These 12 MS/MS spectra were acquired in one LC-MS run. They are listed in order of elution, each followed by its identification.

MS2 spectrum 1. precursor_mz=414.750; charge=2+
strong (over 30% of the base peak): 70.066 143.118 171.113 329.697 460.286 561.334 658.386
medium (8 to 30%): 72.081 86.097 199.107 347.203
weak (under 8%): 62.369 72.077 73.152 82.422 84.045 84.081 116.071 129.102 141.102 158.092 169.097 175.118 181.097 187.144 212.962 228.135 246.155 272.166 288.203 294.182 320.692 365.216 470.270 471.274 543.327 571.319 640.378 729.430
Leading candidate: VAPTLTAR
Confidence: confident, 99%
Competing matches: -
Calculated monoisotopic mass: 827.4865 Da
Explained intensity: 92%
Precursor neutral mass: 827.485 Da
Ion assignments: 70.066 -> imm P, 72.081 -> imm V, 86.097 -> imm L/I, 141.102 -> int AP-CO, 143.118 -> a2, 158.092 -> y1-NH3, 169.097 -> int AP, 171.113 -> b2, 175.118 -> y1, 181.097 -> int PT-H2O, 199.107 -> int PT, 246.155 -> y2, 272.166 -> y5-H2O++, 320.692 -> y6-H2O++, 329.697 -> y6++, 347.203 -> y3, 365.216 -> y7++, 460.286 -> y4, 543.327 -> y5-H2O, 561.334 -> y5, 640.378 -> y6-H2O, 658.386 -> y6, 729.430 -> y7

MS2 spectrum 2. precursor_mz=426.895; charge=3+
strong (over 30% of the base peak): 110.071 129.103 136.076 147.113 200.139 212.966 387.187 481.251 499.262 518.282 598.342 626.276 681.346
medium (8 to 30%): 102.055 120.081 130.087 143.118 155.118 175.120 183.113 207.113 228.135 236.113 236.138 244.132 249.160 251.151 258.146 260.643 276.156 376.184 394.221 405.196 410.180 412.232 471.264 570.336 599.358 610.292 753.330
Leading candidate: RAPSSVYLEEK
Confidence: confident, 99%
Competing matches: -
Calculated monoisotopic mass: 1277.6616 Da
Explained intensity: 51%
Protein: Coronin-7 (CORO7, Q0V8F1)
Precursor neutral mass: 1277.663 Da
Ion assignments: 102.055 -> imm E, 129.103 -> y1-H2O, 130.087 -> y1-NH3, 136.076 -> imm Y, 147.113 -> y1, 258.146 -> y2-H2O, 276.156 -> y2, 387.187 -> y3-H2O, 394.221 -> b4-H2O, 405.196 -> y3, 412.232 -> b4, 481.251 -> b5-H2O, 499.262 -> b5, 518.282 -> y4, 681.346 -> y5

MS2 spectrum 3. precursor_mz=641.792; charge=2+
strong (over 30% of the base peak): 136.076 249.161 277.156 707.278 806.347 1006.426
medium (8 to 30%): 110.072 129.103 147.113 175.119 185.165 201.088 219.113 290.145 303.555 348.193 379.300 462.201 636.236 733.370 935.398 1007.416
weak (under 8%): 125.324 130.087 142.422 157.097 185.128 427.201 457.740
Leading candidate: YLAEVAC[+71.0371]GDDR
Confidence: confident, 99%
Competing matches: -
Calculated monoisotopic mass: 1281.5660 Da
Explained intensity: 76%
Precursor neutral mass: 1281.569 Da
Ion assignments: 136.076 -> imm Y, 175.119 -> y1, 185.128 -> int LA, 201.088 -> int AE, 249.161 -> a2, 277.156 -> b2, 290.145 -> y2, 348.193 -> b3, 462.201 -> y4, 636.236 -> y5, 707.278 -> y6, 806.347 -> y7, 935.398 -> y8, 1006.426 -> y9

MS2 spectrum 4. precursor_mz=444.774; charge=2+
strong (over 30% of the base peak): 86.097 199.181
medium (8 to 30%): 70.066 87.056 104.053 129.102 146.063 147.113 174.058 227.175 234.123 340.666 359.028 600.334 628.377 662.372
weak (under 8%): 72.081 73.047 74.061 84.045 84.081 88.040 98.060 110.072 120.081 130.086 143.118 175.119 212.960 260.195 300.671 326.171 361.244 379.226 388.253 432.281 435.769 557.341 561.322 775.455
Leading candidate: LLTEATLK
Confidence: confident, 99%
Competing matches: -
Calculated monoisotopic mass: 887.5328 Da
Explained intensity: 54%
Protein: Phenylalanine--tRNA ligase alpha subunit (FARSA, A7MBD4)
Precursor neutral mass: 887.533 Da
Ion assignments: 74.061 -> imm T, 84.045 -> imm E-H2O, 84.081 -> imm K-NH3, 86.097 -> imm L/I, 129.102 -> y1-H2O, 130.086 -> y1-NH3, 147.113 -> y1, 199.181 -> a2, 227.175 -> b2, 260.195 -> y2, 361.244 -> y3, 379.226 -> y7-H2O++, 432.281 -> y4, 435.769 -> prec-H2O++, 561.322 -> y5, 662.372 -> y6, 775.455 -> y7

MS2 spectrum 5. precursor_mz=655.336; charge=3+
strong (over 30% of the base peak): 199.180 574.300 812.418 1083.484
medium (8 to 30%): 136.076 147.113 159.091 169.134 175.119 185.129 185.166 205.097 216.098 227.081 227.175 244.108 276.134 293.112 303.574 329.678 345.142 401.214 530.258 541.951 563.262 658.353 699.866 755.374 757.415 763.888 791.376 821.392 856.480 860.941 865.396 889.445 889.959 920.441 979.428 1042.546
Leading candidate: WGPPQENLGEVVKEPER
Confidence: confident, 99%
Competing matches: -
Calculated monoisotopic mass: 1962.9799 Da
Explained intensity: 54%
Protein: DENN domain containing 2D (DENND2D, A0AAA9T4K6)
Precursor neutral mass: 1962.986 Da
Ion assignments: 159.091 -> imm W, 175.119 -> y1, 244.108 -> b2, 329.678 -> y5++, 401.214 -> y3, 530.258 -> y4, 541.951 -> y14+++, 574.300 -> y15+++, 658.353 -> y5, 699.866 -> y12++, 755.374 -> y13-NH3++, 757.415 -> y6, 763.888 -> y13++, 812.418 -> y14++, 856.480 -> y7, 860.941 -> y15++, 889.445 -> y16++, 1042.546 -> y9

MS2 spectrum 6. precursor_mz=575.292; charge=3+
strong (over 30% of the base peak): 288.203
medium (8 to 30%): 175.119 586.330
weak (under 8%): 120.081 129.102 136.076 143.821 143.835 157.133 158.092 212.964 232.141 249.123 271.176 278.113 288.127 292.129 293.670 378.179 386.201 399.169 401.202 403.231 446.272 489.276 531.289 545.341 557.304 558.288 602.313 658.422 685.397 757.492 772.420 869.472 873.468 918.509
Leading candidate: YNVGWYQQVPGSGLR
Confidence: fairly confident, 90%
Competing matches: -
Calculated monoisotopic mass: 1722.8478 Da
Explained intensity: 71%
Precursor neutral mass: 1722.854 Da
Ion assignments: 136.076 -> imm Y, 158.092 -> y1-NH3, 175.119 -> y1, 271.176 -> y2-NH3, 278.113 -> b2, 288.203 -> y2, 292.129 -> int YQ, 293.670 -> y6++, 489.276 -> y5, 586.330 -> y6, 685.397 -> y7

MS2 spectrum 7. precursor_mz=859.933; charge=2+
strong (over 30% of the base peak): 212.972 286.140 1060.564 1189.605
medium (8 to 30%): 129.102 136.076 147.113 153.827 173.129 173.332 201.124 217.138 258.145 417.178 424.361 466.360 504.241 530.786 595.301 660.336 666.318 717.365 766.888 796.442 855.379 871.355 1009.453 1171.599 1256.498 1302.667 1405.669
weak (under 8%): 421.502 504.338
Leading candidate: ADVMLEPFRPGVMEK
Confidence: confident, 99%
Competing matches: -
Calculated monoisotopic mass: 1717.8531 Da
Explained intensity: 61%
Precursor neutral mass: 1717.851 Da
Ion assignments: 129.102 -> y1-H2O, 147.113 -> y1, 258.145 -> a3, 286.140 -> b3, 417.178 -> b4, 530.786 -> y9++, 595.301 -> y10++, 660.336 -> y6, 717.365 -> y12++, 766.888 -> y13++, 1060.564 -> y9, 1171.599 -> y10-H2O, 1189.605 -> y10, 1302.667 -> y11

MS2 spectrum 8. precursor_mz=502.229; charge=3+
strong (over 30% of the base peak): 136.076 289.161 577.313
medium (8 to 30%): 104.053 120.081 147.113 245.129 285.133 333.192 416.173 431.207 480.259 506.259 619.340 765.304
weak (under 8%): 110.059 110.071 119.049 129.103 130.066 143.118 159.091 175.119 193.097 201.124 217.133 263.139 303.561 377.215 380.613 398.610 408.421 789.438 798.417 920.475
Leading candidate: FHMYEGYPFWK
Confidence: confident, 99%
Competing matches: -
Calculated monoisotopic mass: 1503.6645 Da
Explained intensity: 78%
Precursor neutral mass: 1503.665 Da
Ion assignments: 104.053 -> imm M, 110.071 -> imm H, 120.081 -> imm F, 129.103 -> y1-H2O, 136.076 -> imm Y, 147.113 -> y1, 159.091 -> imm W, 217.133 -> int PF-CO, 245.129 -> int PF, 285.133 -> b2, 289.161 -> y4++, 333.192 -> y2, 416.173 -> b3, 431.207 -> int PFW, 480.259 -> y3, 577.313 -> y4, 765.304 -> b6

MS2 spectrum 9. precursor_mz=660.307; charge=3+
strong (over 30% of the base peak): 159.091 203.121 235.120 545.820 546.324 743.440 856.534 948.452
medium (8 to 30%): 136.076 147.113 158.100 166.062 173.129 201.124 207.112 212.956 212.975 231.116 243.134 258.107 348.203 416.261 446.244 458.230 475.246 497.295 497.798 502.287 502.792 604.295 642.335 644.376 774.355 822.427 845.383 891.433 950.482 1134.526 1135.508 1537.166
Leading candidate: MVSDINNAWGC[+71.0371]LEQAEK
Confidence: confident, 99%
Competing matches: -
Calculated monoisotopic mass: 1977.8924 Da
Explained intensity: 33%
Protein: Alpha-actinin-1 (ACTN1, Q3B7N2)
Precursor neutral mass: 1977.899 Da
Ion assignments: 147.113 -> y1, 159.091 -> imm W, 203.121 -> a2, 231.116 -> b2, 458.230 -> y4-NH3, 475.246 -> y4, 604.295 -> y5, 774.355 -> b7, 845.383 -> b8, 891.433 -> y7, 948.452 -> y8, 1134.526 -> y9

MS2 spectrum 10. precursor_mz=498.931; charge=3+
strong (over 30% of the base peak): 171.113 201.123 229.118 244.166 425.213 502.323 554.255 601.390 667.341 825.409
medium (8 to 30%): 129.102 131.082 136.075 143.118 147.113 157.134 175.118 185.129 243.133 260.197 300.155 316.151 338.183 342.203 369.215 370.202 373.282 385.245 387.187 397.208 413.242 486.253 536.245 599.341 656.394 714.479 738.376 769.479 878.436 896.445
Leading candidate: VALSDLASALESYR
Confidence: confident, 99%
Competing matches: -
Calculated monoisotopic mass: 1493.7726 Da
Explained intensity: 62%
Protein: Peroxisomal biosis factor 11 gamma (PEX11G, F1MTQ5)
Precursor neutral mass: 1493.771 Da
Ion assignments: 136.075 -> imm Y, 143.118 -> a2, 157.134 -> int AL-CO, 171.113 -> b2, 175.118 -> y1, 185.129 -> int AL, 201.123 -> int LS, 243.133 -> int LE, 300.155 -> int DLA, 316.151 -> int LSD, 338.183 -> y2, 387.187 -> int ALSD, 425.213 -> y3, 486.253 -> b5, 536.245 -> y4-H2O, 554.255 -> y4, 599.341 -> b6, 667.341 -> y5, 738.376 -> y6, 825.409 -> y7, 878.436 -> y8-H2O, 896.445 -> y8
Likely co-fragmented peptide: DILADLIPK [z=2] - 147.113 -> y1, 229.118 -> b2, 244.166 -> y2, 342.203 -> b3, 413.242 -> b4, 656.394 -> y6, 769.479 -> y7

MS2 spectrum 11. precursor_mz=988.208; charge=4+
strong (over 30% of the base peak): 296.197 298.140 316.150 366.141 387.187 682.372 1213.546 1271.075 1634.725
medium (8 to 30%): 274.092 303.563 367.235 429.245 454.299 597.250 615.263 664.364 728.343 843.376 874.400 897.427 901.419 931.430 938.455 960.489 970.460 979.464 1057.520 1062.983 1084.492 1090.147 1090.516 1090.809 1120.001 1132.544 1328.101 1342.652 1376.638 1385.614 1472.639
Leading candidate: DTVAPVVPDLSSDIDTSNFDDLEEDKGDEETFPIPK
Confidence: fairly confident, 90%
Competing matches: -
Calculated monoisotopic mass: 3948.8164 Da
Explained intensity: 49%
Protein: Rho-associated protein kinase (ROCK1, F1MF50)
Precursor neutral mass: 3948.803 Da
Ion assignments: 296.197 -> int PVV, 298.140 -> b3-H2O, 316.150 -> b3, 387.187 -> b4, 454.299 -> y4, 664.364 -> b7-H2O, 682.372 -> b7, 931.430 -> y16++, 960.489 -> y8, 1057.520 -> y9-H2O, 1090.147 -> y29+++, 1132.544 -> y10, 1213.546 -> y21++, 1271.075 -> y22++, 1634.725 -> y29++

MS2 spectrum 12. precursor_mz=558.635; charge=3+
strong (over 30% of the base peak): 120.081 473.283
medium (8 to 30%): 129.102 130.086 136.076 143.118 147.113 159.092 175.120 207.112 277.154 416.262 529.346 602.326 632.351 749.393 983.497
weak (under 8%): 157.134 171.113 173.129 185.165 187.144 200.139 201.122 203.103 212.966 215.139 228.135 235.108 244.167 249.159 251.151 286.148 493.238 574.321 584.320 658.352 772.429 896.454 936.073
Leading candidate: TTIYLVSFFEGLQR
Confidence: confident, 99%
Competing matches: -
Calculated monoisotopic mass: 1672.8825 Da
Explained intensity: 65%
Protein: Vacuolar protein sorting 13 homolog A (VPS13A, F1MM35)
Precursor neutral mass: 1672.883 Da
Ion assignments: 120.081 -> imm F, 136.076 -> imm Y, 143.118 -> int GL-CO, 171.113 -> int GL, 175.120 -> y1, 187.144 -> int TI-CO, 203.103 -> b2, 207.112 -> int SF-CO, 215.139 -> int TI, 235.108 -> int SF, 249.159 -> int IY-CO, 277.154 -> int IY, 286.148 -> y2-NH3, 416.262 -> y3, 473.283 -> y4, 574.321 -> b5-H2O, 584.320 -> y5-H2O, 602.326 -> y5, 749.393 -> y6, 983.497 -> y8

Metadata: Sample: Bos taurus. Sample details: strain: German Holstein; material: kidney cortex and medulla; medium: total mixed ration, 15% crude protein. Protein cleavage by trypsin. What were the spectra measured on? Q Exactive HF.